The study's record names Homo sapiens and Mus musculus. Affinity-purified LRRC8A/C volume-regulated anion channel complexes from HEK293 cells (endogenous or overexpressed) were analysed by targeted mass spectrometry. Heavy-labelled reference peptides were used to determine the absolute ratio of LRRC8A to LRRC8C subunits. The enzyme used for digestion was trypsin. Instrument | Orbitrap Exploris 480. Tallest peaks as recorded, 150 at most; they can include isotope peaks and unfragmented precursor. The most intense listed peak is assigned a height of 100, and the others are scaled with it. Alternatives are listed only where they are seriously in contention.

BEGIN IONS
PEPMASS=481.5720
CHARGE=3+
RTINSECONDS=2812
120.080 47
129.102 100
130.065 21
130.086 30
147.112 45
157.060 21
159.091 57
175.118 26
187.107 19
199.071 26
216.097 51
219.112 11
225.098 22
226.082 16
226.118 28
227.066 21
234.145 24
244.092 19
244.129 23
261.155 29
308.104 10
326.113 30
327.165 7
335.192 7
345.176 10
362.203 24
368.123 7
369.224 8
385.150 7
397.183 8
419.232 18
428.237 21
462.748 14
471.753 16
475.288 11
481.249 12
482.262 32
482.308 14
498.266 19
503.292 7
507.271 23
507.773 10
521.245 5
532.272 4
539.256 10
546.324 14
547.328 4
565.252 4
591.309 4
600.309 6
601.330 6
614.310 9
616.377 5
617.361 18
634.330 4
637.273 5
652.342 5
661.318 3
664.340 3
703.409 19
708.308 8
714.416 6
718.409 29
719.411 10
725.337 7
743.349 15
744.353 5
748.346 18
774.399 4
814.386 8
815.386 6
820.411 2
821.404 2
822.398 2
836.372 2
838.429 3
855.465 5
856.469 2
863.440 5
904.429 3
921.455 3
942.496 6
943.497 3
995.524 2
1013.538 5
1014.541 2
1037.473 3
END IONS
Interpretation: NEWASHTAALTNK
Assignment confidence: 0.99
Mods: none; Elemental formula: C62H95N19O21; Precursor error: -0.6 ppm; Explained intensity: 56%; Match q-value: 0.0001; Species: Homo sapiens; Observed mass: 1441.694 Da; Residues the ladder does not order: N1-E2
Ions assigned:
147.112 → y1
261.155 → y2
362.203 → y3
475.288 → y4
546.324 → y5
617.361 → y6
718.409 → y7
855.465 → y8
428.237 → y8++
942.496 → y9
471.753 → y9++
1013.538 → y10
507.271 → y10++
600.309 → y11++
244.092 → b2
129.102 → y1-H2O
130.086 → y1-NH3
244.129 → y2-NH3
345.176 → y3-NH3
419.232 → y8-H2O++
462.748 → y9-H2O++
995.524 → y10-H2O
498.266 → y10-H2O++
591.309 → y11-H2O++
226.082 → b2-H2O
227.066 → b2-NH3
216.097 → a2
225.098 → int(SH)
397.183 → int(ASHT)
159.091 → immonium W
507.773 → y10++ isotope
547.328 → y5 isotope
719.411 → y7 isotope
856.469 → y8 isotope
943.497 → y9 isotope
1014.541 → y10 isotope